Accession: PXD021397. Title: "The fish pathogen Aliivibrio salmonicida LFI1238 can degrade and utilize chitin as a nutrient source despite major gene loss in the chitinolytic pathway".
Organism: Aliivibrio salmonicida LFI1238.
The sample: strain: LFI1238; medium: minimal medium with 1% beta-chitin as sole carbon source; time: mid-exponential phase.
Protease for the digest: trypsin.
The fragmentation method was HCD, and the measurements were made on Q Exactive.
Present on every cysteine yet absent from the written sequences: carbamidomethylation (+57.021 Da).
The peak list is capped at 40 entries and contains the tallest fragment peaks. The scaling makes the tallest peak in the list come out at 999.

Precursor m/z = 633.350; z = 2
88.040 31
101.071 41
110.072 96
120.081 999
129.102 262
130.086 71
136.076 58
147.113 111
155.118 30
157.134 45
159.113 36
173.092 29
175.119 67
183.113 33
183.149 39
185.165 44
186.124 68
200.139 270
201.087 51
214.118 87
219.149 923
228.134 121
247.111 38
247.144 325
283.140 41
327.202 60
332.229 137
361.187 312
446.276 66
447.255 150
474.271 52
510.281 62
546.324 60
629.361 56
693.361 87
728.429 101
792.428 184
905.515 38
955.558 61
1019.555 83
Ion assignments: 147.113 (y1), 332.229 (y3), 447.255 (y4), 546.324 (y5), 693.361 (y6), 792.428 (y7), 905.515 (y8), 1019.555 (y9), 510.281 (y9^2), 247.144 (b2), 361.187 (b3), 474.271 (b4), 129.102 (y1-H2O), 130.086 (y1-NH3), 629.361 (y6-CH4SO), 728.429 (y7-CH4SO), 955.558 (y9-CH4SO), 219.149 (a2), 446.276 (a4), 186.124 (int GK), 200.139 (int NI-CO), 214.118 (int VN), 228.134 (int NI), 247.111 (int VM(+15.99)), 327.202 (int VNI), 88.040 (immonium D), 120.081 (immonium F)
Top hit: FVNIVM(+15.99)VDGKK (confident)
Modified residues: oxidation on M6
Share of listed intensity explained: 89%
Cleavages seen: 8 of 10
Protein's organism: Aliivibrio salmonicida
Residues whose order the peaks leave open: F1-V2, G9-K10